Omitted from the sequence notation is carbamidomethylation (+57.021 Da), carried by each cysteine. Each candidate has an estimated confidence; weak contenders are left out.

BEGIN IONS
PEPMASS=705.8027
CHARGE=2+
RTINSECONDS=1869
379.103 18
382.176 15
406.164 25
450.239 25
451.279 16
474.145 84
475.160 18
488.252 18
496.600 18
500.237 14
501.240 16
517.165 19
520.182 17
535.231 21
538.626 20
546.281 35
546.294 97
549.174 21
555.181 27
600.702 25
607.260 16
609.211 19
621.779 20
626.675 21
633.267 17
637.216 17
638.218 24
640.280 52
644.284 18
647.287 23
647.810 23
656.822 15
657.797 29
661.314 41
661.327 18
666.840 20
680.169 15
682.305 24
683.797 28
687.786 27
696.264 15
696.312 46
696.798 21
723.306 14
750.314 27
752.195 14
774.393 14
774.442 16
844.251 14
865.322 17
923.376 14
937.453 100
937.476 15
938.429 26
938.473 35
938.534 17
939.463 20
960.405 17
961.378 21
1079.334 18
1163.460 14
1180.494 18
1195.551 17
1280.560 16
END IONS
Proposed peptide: MVY(ph)YLDPSSQK (prob. 0.99)
Chemical formula: C60H92N13O22PS; Error: -2.1 ppm; Matched intensity: 35%; Protein's organism: Homo sapiens; Measured neutral mass: 1409.591 Da; Residues the ladder does not order: P7-K11
Fragment matches: 937.453: y8, 546.294: y5, 474.145: b3, 640.280: y10^2, 661.314: y6, 696.798: p-H2O^2, 609.211: a4, 644.284: y6-NH3, 1180.494: y9, 865.322: b6, 520.182: internal Y(ph)YL, 637.216: b4, 656.822: p-H3PO4^2, 1163.460: y9-NH3, 774.393: y7

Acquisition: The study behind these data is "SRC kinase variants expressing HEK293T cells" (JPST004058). organism=Homo sapiens. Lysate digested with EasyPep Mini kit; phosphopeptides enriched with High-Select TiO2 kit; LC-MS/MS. Experimental condition: strain: HEK293T; material: cell lysate; extract: TiO2 phosphopeptide enrichment. Protease: trypsin.